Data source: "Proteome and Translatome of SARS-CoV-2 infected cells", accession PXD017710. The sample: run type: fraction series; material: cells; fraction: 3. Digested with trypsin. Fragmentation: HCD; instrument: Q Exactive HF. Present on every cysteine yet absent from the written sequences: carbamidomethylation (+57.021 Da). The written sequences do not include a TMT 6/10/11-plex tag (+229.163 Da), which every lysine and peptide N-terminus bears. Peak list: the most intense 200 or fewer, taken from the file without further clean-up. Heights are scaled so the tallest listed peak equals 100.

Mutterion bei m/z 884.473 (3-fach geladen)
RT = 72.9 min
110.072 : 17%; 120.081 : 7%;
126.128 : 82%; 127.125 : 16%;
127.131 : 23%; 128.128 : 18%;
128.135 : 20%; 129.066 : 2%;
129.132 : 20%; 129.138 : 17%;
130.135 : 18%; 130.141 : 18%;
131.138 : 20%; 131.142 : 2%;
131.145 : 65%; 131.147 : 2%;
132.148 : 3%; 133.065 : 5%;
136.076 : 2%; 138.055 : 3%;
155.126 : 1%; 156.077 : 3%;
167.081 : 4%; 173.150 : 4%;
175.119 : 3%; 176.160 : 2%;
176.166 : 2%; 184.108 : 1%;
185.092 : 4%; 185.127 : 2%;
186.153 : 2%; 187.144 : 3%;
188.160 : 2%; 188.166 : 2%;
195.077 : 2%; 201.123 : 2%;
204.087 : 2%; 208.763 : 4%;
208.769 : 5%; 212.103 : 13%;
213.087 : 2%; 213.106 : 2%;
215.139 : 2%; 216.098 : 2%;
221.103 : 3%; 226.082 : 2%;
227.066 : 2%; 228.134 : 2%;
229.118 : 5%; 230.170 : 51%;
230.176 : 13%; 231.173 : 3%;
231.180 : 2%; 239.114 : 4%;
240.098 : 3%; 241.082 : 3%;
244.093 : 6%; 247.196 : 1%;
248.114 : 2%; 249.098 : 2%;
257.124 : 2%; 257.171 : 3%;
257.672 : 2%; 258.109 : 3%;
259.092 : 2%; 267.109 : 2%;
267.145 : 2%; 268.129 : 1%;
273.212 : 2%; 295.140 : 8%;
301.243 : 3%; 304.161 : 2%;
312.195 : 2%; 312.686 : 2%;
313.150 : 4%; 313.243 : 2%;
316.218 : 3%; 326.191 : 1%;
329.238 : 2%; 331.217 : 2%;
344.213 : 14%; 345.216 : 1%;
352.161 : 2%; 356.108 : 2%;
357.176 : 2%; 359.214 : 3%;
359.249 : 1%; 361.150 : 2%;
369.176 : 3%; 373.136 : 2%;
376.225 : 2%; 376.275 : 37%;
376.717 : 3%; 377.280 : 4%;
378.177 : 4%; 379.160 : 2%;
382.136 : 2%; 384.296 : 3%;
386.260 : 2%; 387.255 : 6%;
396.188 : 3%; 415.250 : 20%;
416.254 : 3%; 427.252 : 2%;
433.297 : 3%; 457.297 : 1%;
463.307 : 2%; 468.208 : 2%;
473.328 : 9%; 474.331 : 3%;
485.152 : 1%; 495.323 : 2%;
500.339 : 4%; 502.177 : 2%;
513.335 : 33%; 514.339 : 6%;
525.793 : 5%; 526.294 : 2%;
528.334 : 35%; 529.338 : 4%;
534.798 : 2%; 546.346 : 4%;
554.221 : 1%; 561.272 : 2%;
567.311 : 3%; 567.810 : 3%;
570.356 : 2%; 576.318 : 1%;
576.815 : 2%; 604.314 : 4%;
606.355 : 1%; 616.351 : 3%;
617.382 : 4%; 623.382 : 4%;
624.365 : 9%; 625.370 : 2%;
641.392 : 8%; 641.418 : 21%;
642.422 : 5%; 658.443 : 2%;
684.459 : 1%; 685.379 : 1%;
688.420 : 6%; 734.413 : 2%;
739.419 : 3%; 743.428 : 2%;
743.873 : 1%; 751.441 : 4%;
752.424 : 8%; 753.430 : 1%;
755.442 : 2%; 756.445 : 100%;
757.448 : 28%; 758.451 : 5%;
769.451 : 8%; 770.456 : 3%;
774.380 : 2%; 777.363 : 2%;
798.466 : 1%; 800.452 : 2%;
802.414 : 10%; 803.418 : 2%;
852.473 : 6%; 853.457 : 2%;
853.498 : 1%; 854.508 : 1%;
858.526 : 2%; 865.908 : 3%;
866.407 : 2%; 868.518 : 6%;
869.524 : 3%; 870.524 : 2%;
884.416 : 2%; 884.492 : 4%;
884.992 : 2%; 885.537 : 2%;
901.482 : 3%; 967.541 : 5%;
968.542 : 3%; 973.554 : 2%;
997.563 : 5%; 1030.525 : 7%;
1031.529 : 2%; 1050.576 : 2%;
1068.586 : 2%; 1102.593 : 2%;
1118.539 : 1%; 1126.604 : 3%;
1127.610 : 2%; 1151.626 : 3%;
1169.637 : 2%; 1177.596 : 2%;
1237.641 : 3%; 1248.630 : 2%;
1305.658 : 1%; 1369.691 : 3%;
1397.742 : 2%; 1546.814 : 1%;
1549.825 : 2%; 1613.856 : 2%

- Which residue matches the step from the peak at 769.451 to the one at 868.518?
  The difference is 99.067, which corresponds to valine (V), residue mass 99.068.

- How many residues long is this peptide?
  The peptide has 19 residues.

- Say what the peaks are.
  376.275 y1 +K; 513.335 y2 +H; 257.171 y2(2+); 641.392 y3 +Q; 769.451 y4 +Q; 868.518 y5 +V; 997.563 y6 +E; 1126.604 y7 +E; 1369.691 y9 +DQ; 344.213 b1 +N; 415.250 b2 +A; 528.334 b3 +L; 641.418 b4 +L; 756.445 b5 +D; 853.498 b6 +P; 967.541 b7 +N; 1068.586 b8 +T; 1169.637 b9 +T; 1397.742 b11 +LD; 359.249 y1-17; 495.323 y2-18; 623.382 y3-18; 624.365 y3-17; 312.686 y3-17(2+); 751.441 y4-18; 752.424 y4-17; 376.717 y4-17(2+); 1237.641 y8-17; 739.419 b5-17; 1050.576 b8-18; 1151.626 b9-18; 316.218 a1; 387.255 a2; 500.339 a3; 184.108 int PN-28; 185.092 int DP-28; 185.127 int AL; 187.144 int TL-28; 201.123 int LD-28; 212.103 int PN; 213.087 int DP; 215.139 int TL; 216.098 int NT; 228.134 int VQ; 229.118 int LD; 240.098 int QE-18; 241.082 int EE-18; 244.093 int DQ; 257.124 int QQ; 258.109 int QE; 259.092 int EE; 295.140 int PNT-18; 313.150 int PNT; 357.176 int LDQ; 373.136 int DQE; 502.177 int DQEE; 110.072 Imm-H; 230.170 intact tag; 126.128 tag reporter; 127.125 tag reporter; 127.131 tag reporter; 128.128 tag reporter; 128.135 tag reporter; 129.132 tag reporter; 129.138 tag reporter; 130.135 tag reporter; 130.141 tag reporter; 131.138 tag reporter; 131.142 tag reporter; 131.145 tag reporter; 131.147 tag reporter; 132.148 tag reporter iso1; 213.106 int PN iso1; 231.173 intact tag iso1; 257.672 y2(2+) iso1; 345.216 b1 iso1; 377.280 y1 iso1; 416.254 b2 iso1; 514.339 y2 iso1; 529.338 b3 iso1; 625.370 y3-17 iso1; 642.422 b4 iso1; 753.430 y4-17 iso1; 757.448 b5 iso1; 758.451 b5 iso2; 770.456 y4 iso1; 854.508 b6 iso1; 869.524 y5 iso1; 870.524 y5 iso2; 968.542 b7 iso1; 1127.610 y7 iso1

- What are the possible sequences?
  NALLDPNTTLDQEEVQQHK [99%]

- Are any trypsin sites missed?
  None were missed.